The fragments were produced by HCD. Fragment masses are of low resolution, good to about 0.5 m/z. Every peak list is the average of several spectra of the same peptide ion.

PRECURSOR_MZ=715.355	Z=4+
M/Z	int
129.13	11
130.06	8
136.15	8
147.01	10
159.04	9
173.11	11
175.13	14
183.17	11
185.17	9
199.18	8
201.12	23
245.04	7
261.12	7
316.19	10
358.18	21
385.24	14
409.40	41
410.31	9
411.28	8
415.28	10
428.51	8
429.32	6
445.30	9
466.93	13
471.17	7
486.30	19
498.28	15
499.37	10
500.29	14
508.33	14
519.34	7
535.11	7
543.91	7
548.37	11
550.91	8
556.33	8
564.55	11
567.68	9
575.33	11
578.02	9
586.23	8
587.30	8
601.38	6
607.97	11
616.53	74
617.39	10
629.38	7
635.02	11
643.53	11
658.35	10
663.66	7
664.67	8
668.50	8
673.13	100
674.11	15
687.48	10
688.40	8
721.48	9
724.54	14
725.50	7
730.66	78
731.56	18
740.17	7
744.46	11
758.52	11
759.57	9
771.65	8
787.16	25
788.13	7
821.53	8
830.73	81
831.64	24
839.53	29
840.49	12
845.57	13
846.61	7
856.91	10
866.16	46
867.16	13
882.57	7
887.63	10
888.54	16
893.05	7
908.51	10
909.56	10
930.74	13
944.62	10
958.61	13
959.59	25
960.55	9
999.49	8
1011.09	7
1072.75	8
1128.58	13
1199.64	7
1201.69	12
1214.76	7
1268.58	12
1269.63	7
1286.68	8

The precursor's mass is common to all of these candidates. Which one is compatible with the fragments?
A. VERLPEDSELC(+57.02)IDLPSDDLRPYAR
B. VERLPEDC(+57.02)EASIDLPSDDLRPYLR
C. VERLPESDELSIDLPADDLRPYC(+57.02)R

Answer: B
Ion matches (b and y): 13 for A, 27 for B and 10 for C.

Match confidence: confident, 99%
Ions assigned:
ion	m/z
y1	175.13
y4	548.37
y6²⁺	409.40
y7²⁺	466.93
y10²⁺	616.53
y11²⁺	673.13
y12²⁺	730.66
y13²⁺	787.16
y14²⁺	830.73
y15²⁺	866.16
y16²⁺	930.74
b3	385.24
b4	498.28
b6	724.54
b7	839.53
b8	999.49
b8²⁺	500.29
b9	1128.58
b10	1199.64
b11	1286.68
b11-H2O	1268.58
a2	201.12
imm Y	136.15
b6 isotope	725.50
b7 isotope	840.49